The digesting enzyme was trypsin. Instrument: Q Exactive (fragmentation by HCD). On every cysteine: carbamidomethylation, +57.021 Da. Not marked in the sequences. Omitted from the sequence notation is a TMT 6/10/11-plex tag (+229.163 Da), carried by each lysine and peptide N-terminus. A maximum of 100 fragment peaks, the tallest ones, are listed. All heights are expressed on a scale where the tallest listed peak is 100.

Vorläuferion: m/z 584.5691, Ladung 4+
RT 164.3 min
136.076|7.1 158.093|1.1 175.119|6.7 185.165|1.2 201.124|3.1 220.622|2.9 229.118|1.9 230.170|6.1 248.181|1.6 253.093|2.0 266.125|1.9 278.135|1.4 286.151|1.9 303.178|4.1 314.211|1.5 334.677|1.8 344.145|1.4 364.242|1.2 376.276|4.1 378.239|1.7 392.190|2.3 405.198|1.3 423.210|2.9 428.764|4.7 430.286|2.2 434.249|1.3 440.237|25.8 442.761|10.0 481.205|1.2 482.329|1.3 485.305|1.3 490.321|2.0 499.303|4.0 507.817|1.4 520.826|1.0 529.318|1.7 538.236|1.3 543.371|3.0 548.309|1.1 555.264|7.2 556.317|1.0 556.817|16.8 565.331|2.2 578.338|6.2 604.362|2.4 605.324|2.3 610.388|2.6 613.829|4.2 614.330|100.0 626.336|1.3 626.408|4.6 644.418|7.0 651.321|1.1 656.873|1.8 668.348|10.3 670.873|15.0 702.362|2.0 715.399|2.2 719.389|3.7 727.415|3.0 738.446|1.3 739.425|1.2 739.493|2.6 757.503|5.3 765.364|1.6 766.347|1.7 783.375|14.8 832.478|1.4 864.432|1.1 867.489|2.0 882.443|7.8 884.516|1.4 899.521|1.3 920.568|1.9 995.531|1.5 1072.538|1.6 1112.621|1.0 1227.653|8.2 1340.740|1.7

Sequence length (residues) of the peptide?
Peptide length = 17 residues.

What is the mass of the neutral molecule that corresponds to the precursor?
By the relation M = (m/z − 1.00728) × 4, M is 2334.247 Da.

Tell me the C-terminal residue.
Arginine, i.e. R.

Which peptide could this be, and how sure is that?
RLQQELDDLLVDLDHQR, confident, 99%

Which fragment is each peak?
y(1)-NH3 at 158.093 | y(1) at 175.119 | internal-LD-CO at 201.124 | y(3)++ at 220.622 | internal-LD at 229.118 | intact tag at 230.170 | internal-DH at 253.093 | internal-HQ at 266.125 | y(4)++ at 278.135 | y(2)-NH3 at 286.151 | y(2) at 303.178 | b(3)++ at 314.211 | y(5)++ at 334.677 | internal-LDD at 344.145 | b(4)++ at 378.239 | y(6)++ at 392.190 | y(3)-NH3 at 423.210 | b(5)-NH3++ at 434.249 | y(3) at 440.237 | b(5)++ at 442.761 | internal-DLDH at 481.205 | b(2)-NH3 at 482.329 | b(6)++ at 499.303 | y(4)-NH3 at 538.236 | b(7)-NH3++ at 548.309 | y(4) at 555.264 | b(7)++ at 556.817 | b(8)-H2O++ at 605.324 | b(3)-NH3 at 610.388 | b(8)++ at 614.330 | y(5)-NH3 at 651.321 | y(5) at 668.348 | b(9)++ at 670.873 | b(10)++ at 727.415 | b(4)-NH3 at 738.446 | y(6)-H2O at 765.364 | y(6)-NH3 at 766.347 | y(6) at 783.375 | y(7)-H2O at 864.432 | b(5)-NH3 at 867.489 | y(7) at 882.443 | b(5) at 884.516 | y(8) at 995.531 | b(7) at 1112.621 | b(8) at 1227.653 | b(9) at 1340.740

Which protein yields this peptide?
Myosin-9 (MYH9, P35579), residues 1417 to 1433.

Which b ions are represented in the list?
b3, b4, b5, b6, b7, b8, b9 and b10.

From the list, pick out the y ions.
y1, y2, y3, y4, y5, y6, y7 and y8.

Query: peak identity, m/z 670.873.
The ion b(9)++ gives the peak at m/z 670.873; it corresponds to the first 9 residues (RLQQELDDL), charge 2+.